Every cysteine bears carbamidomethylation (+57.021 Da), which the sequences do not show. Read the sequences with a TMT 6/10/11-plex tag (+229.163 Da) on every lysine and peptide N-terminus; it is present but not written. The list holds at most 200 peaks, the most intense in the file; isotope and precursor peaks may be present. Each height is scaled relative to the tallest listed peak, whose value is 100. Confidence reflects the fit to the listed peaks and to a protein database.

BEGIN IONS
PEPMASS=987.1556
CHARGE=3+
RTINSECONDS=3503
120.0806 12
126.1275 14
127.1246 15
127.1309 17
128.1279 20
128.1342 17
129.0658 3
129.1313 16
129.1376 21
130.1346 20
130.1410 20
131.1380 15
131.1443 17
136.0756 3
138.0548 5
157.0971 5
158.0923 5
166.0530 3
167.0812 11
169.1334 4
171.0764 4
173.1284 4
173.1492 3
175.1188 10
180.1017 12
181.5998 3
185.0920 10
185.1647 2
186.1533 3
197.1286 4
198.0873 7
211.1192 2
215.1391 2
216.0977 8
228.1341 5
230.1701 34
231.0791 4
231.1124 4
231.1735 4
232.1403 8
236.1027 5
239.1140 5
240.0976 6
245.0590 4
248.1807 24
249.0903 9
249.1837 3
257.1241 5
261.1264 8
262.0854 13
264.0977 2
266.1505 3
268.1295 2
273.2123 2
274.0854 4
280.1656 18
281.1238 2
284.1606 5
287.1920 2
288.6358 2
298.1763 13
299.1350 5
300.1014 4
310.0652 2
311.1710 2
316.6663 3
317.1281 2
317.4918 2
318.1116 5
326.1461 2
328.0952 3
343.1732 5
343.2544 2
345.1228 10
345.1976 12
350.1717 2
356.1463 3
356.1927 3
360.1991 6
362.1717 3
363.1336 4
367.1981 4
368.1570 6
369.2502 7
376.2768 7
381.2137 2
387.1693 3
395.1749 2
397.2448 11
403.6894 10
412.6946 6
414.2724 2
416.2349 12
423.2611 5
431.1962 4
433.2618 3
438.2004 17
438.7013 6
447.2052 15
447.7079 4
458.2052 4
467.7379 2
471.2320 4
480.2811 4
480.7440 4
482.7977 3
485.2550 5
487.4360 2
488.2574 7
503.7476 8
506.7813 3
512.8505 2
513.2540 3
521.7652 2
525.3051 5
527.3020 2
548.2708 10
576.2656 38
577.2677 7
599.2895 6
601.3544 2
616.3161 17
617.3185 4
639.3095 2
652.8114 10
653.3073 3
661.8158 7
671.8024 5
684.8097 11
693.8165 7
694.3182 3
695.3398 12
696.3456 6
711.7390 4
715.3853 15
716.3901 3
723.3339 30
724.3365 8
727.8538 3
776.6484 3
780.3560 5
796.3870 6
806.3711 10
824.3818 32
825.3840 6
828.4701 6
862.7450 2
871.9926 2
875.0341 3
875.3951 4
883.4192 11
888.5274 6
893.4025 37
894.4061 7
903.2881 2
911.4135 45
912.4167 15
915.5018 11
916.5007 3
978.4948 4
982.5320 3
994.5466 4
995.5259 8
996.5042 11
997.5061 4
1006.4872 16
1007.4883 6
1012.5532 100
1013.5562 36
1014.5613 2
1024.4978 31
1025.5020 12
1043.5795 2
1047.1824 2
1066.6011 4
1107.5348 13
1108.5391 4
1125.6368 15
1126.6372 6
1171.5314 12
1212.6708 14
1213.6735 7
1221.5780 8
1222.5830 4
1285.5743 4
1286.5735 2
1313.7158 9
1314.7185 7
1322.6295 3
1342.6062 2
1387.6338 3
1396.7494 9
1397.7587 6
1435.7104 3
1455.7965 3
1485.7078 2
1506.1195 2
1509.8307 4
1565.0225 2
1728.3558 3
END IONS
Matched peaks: 120.0806 is F immonium | 126.1275 is reporter | 127.1246 is reporter | 127.1309 is reporter | 128.1279 is reporter | 128.1342 is reporter | 129.1313 is reporter | 129.1376 is reporter | 130.1346 is reporter | 130.1410 is reporter | 131.1380 is reporter | 131.1443 is reporter | 157.0971 is internal-PS-CO | 158.0923 is y1-NH3 | 167.0812 is internal-PS-H2O | 175.1188 is y1 | 185.0920 is internal-PS | 197.1286 is internal-TL-H2O | 198.0873 is internal-NT-H2O | 215.1391 is internal-TL | 216.0977 is internal-NT | 228.1341 is internal-VQ | 230.1701 is tag ion | 231.0791 is internal-M(+15.99)T-H2O | 231.1735 is tag ion M+1 | 232.1403 is y2 | 249.0903 is internal-M(+15.99)T | 257.1241 is internal-QQ | 261.1264 is internal-LM(+15.99) | 262.0854 is internal-M(+15.99)N | 280.1656 is internal-SLP-H2O | 298.1763 is internal-SLP | 343.1732 is y3-NH3 | 345.1228 is internal-M(+15.99)NT-H2O | 345.1976 is b1 | 356.1927 is internal-VQQ | 360.1991 is y3 | 362.1717 is internal-TLM(+15.99) | 363.1336 is internal-M(+15.99)NT | 397.2448 is internal-PSLV | 416.2349 is b2 | 471.2320 is y4-NH3 | 488.2574 is y4 | 506.7813 is y9++ | 525.3051 is internal-PSLVQ | 548.2708 is a3 | 576.2656 is b3 | 577.2677 is b3 M+1 | 599.2895 is y5-NH3 | 616.3161 is y5 | 617.3185 is y5 M+1 | 695.3398 is a4 | 696.3456 is a4 M+1 | 715.3853 is y6 | 716.3901 is y6 M+1 | 723.3339 is b4 | 724.3365 is b4 M+1 | 796.3870 is a5 | 806.3711 is b5-H2O | 824.3818 is b5 | 825.3840 is b5 M+1 | 828.4701 is y7 | 883.4192 is a6 | 893.4025 is b6-H2O | 894.4061 is b6-H2O M+1 | 911.4135 is b6 | 912.4167 is b6 M+1 | 915.5018 is y8 | 916.5007 is y8 M+1 | 994.5466 is y9-H2O | 995.5259 is y9-NH3 | 996.5042 is a7 | 997.5061 is a7 M+1 | 1006.4872 is b7-H2O | 1007.4883 is b7-H2O M+1 | 1012.5532 is y9 | 1013.5562 is y9 M+1 | 1014.5613 is y9 M+2 | 1024.4978 is b7 | 1025.5020 is b7 M+1 | 1107.5348 is b8-CH4SO | 1108.5391 is b8-CH4SO M+1 | 1125.6368 is y10 | 1126.6372 is y10 M+1 | 1171.5314 is b8 | 1212.6708 is y11 | 1213.6735 is y11 M+1 | 1221.5780 is b9-CH4SO | 1222.5830 is b9-CH4SO M+1 | 1285.5743 is b9 | 1286.5735 is b9 M+1 | 1313.7158 is y12 | 1314.7185 is y12 M+1 | 1322.6295 is b10-CH4SO | 1396.7494 is y13-CH4SO | 1397.7587 is y13-CH4SO M+1 | 1435.7104 is b11-CH4SO | 1509.8307 is y14-CH4SO
Sequences that fit:
#1 DACFTSLM(+15.99)NTLM(+15.99)TSLPSLVQQQGR (0.99)
Intensity explained: 73%; Order not fixed by the main ion series: T10-M12

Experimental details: Species: Rattus norvegicus. The sample: material: whole brain. Protein cleavage by trypsin. Setup: Orbitrap Fusion, HCD.